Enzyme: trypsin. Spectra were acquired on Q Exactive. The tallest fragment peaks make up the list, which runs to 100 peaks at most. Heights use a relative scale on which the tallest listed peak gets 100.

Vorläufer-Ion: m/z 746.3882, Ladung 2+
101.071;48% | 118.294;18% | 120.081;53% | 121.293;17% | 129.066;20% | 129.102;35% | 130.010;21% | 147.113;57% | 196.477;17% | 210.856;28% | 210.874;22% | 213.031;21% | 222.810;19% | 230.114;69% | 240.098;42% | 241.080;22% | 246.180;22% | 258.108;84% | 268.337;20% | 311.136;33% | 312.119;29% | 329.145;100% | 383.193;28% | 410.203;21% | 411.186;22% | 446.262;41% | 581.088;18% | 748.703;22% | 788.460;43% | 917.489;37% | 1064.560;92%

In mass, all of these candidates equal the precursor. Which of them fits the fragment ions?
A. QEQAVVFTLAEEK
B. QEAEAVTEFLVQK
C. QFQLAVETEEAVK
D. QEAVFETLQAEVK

QEAVFETLQAEVK, listed as D. Ion matches (b and y): 2 for A, 3 for B, 4 for C and 8 for D.

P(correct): 0.99
Fragment assignments:
mz,ion
101.071,a1
120.081,immonium F
129.102,y1-18
147.113,y1
230.114,a2
240.098,b2-18
241.080,b2-17
246.180,y2
258.108,b2
311.136,b3-18
312.119,b3-17
329.145,b3
410.203,b4-18
411.186,b4-17
446.262,y4
788.460,y7
917.489,y8
1064.560,y9